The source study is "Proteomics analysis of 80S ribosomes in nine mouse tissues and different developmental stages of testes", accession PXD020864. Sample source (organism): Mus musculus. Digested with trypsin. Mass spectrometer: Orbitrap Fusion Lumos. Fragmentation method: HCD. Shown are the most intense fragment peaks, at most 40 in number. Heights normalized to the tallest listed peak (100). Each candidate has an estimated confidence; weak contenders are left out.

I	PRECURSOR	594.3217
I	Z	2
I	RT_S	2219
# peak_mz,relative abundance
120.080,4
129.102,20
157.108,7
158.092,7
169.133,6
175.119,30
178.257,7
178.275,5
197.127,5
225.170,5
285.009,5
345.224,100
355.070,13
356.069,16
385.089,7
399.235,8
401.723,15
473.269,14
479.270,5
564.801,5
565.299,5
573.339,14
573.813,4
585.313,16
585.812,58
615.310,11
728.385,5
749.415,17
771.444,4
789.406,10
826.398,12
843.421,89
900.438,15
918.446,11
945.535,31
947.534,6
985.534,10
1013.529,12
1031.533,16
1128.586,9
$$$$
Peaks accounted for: [(175.12, "y(1)+ +R"), (345.22, "y(3)+ +GL"), (573.34, "y(5)+ +LD"), (789.41, "y(7)+ +SE"), (918.45, "y(8)+ +E"), (1031.53, "y(9)+ +L"), (399.24, "b(3)+ +RLE"), (615.31, "b(5)+ +SE"), (728.39, "b(6)+ +L"), (843.42, "b(7)+ +D"), (900.44, "b(8)+ +G"), (1013.53, "b(9)+ +L"), (157.11, "y(1)-H2O+"), (158.09, "y(1)-NH3+"), (826.40, "b(7)-NH3+"), (985.53, "a(9)+"), (585.31, "p-H2O++"), (585.81, "p-NH3++")]
Leading candidate: RLESELDGLR
Probability correct: 0.99
Other contenders: none
Precursor error: -1.5 ppm; Bonds covered: 8 of 9; Observed mass: 1186.629 Da; Order not fixed by the main ion series: S4-E5